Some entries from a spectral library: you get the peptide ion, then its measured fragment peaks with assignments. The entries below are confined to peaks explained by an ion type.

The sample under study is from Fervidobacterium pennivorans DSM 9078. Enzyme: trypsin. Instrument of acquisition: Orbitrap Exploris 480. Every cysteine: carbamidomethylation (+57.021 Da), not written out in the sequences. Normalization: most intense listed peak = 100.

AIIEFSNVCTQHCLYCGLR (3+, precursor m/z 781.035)
120.081 17 = imm F
136.076 16 = imm Y
157.133 100 = a2
175.119 21 = y1
185.128 67 = b2
202.082 10 = SN internal
215.139 41 = IE-CO internal
243.134 33 = IE internal
298.213 16 = b3
505.255 11 = y4
668.316 16 = y5
734.315 18 = y11²⁺
783.851 11 = y12²⁺
840.873 12 = y13²⁺
884.391 34 = y14²⁺
941.432 33 = y7
949.414 9 = y15-NH3²⁺
957.924 39 = y15²⁺
1013.439 11 = y16-H2O²⁺
1022.447 25 = y16²⁺
1078.495 37 = y8
1079.490 38 = y8+i
1206.552 15 = y9
1307.599 22 = y10
1467.631 29 = y11
Probability correct: 99%

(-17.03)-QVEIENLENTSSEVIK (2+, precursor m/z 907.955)
129.102 100 = y1-H2O
130.086 24 = y1-NH3
147.113 64 = y1
183.113 33 = a2
211.108 44 = b2
215.139 30 = EI-CO internal
243.134 49 = EI internal
260.196 37 = y2
340.150 99 = b3
357.176 34 = IEN internal
425.240 52 = a4
453.234 62 = b4
582.278 30 = b5
662.374 32 = y6
763.417 30 = y7
809.403 46 = b7
877.461 67 = y8
1006.504 100 = y9
1119.590 44 = y10
1216.613 25 = y11-NH3
1217.622 33 = y11-NH3+i
1233.628 75 = y11
1362.677 47 = y12
Probability correct: 99%

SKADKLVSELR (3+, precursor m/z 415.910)
158.092 4 = y1-NH3
175.119 14 = y1
198.124 8 = b2-H2O
216.134 12 = b2
217.082 4 = SE internal
244.129 8 = y4-NH3²⁺
271.177 5 = y2-NH3
287.172 4 = b3
288.203 37 = y2
313.186 7 = b6-H2O²⁺
313.683 6 = b6-NH3²⁺
315.168 6 = KAD internal
322.191 7 = b6²⁺
386.898 5 = y10³⁺
402.197 8 = b4
410.239 13 = prec-NH3³⁺
422.766 9 = y7²⁺
428.250 19 = ADKL internal
504.277 100 = y4
506.795 4 = y9-H2O²⁺
515.797 19 = y9²⁺
530.292 10 = b5
579.848 5 = y10²⁺
603.346 78 = y5
625.368 6 = b6-H2O
643.379 8 = b6
716.430 39 = y6
Probability correct: 99%

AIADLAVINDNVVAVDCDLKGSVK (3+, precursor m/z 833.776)
129.102 30 = y1-H2O
143.118 11 = AV-CO internal
147.113 14 = y1
157.134 100 = a2
171.113 10 = AV internal
185.128 73 = b2
186.123 11 = KG internal
214.118 10 = NV internal
229.118 10 = DL internal
230.077 12 = ND internal
256.166 15 = b3
300.155 49 = IAD internal
344.120 11 = NDN internal
371.192 59 = b4
390.234 14 = y4
442.226 19 = VIND internal
484.275 12 = b5
555.314 11 = b6
866.930 11 = y16²⁺
906.470 16 = y8
923.470 15 = y17²⁺
973.006 10 = y18²⁺
1008.526 10 = y19²⁺
1021.498 39 = y9
1120.565 31 = y10
1191.605 67 = y11
1290.671 61 = y12
1389.730 10 = y13
1732.862 11 = y16
Probability correct: 99%